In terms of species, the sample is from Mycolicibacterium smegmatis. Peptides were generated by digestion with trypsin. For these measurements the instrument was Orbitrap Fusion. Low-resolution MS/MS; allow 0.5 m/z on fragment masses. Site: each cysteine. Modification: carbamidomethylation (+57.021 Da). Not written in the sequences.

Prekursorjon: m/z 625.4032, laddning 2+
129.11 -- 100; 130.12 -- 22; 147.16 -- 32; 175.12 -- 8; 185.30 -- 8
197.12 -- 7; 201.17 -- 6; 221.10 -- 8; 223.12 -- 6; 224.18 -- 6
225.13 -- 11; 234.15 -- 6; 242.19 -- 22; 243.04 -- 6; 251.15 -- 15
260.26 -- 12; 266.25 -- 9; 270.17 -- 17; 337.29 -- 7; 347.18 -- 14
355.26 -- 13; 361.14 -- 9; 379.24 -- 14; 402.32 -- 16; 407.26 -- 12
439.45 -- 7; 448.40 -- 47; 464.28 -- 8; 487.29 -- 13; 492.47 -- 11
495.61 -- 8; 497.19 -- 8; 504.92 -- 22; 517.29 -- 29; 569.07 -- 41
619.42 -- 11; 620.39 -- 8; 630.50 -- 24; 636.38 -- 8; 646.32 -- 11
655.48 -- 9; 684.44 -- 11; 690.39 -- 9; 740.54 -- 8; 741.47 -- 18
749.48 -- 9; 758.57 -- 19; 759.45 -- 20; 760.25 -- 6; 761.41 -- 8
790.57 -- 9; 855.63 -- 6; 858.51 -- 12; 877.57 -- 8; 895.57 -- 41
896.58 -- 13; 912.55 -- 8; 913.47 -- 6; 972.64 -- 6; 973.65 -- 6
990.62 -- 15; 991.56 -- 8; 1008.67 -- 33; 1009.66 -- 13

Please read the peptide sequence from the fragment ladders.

The precursor ion at m/z 625.4032 carries charge 2+, so its neutral mass is 1248.792 Da.

Start at 19.018 (water plus a proton) and follow the y series from the C-terminus:
y1 147.16: +128.14 = K/Q
y2 260.26: +113.10 = L/I
y3 347.18: +86.92 = S
y5 517.29: +170.11 = a gap that may be A + V, or G + L/I (this step gives no order)
y6 630.50: +113.21 = L/I
y7 758.57: +128.07 = K/Q
y8 895.57: +137.00 = H
y9 1008.67: +113.10 = L/I
What is left from the last y ion to MH+: 241.13 = a gap that may be K/Q + L/I (this step gives no order)

Series: b; read from: N-terminus; start: a proton (1.007):
b2 242.19: +241.18 = a gap that may be K/Q + L/I (this step gives no order)
b3 355.26: +113.07 = L/I
b4 492.47: +137.21 = H
b5 620.39: +127.92 = K/Q
b7 790.57: +170.18 = a gap that may be A + V, or G + L/I (this step gives no order)
b9 990.62: +200.05 = a gap that may be A + E, or L/I + S, or T + V (this step gives no order)
From: last b ion; to: whole peptide (MH+ - H2O); difference: 241.17 = a gap that may be K/Q + L/I (this step gives no order)

Between the cleavages of b 790.57 and y 517.29, by the precursor mass: 57.05 = G
Between the cleavages of b 790.57 and y 347.18, by the precursor mass: 113.06 = L/I

So far the sequence reads {241.18}LH(K/Q)LGLSL(K/Q), with masses in place of the unread parts. L = Leu or Ile.

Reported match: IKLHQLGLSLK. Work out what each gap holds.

241.18: IK, 241.179 by calculation
The whole peptide comes to 1248.792 Da, against 1248.792 measured.

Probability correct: 99%
Matched peaks: y1 +K (147.16), y2 +L (260.26), y3 +S (347.18), y5 +GL (517.29), y6 +L (630.50), y7 +Q (758.57), y8 +H (895.57), y8^2+ (448.40), y9 +L (1008.67), y9^2+ (504.92), y10^2+ +K (569.07), b2 +IK (242.19), b3 +L (355.26), b4 +H (492.47), b5 +Q (620.39), b7 +LG (790.57), b9 +LS (990.62), y1-H2O (129.11), y7-H2O (740.54), y7-NH3 (741.47), y8-H2O (877.57), y8-H2O^2+ (439.45), b2-H2O (224.18), b2-NH3 (225.13), b3-H2O (337.29), b9-H2O (972.64), a4 (464.28), y8 isotope (896.58), y9 isotope (1009.66)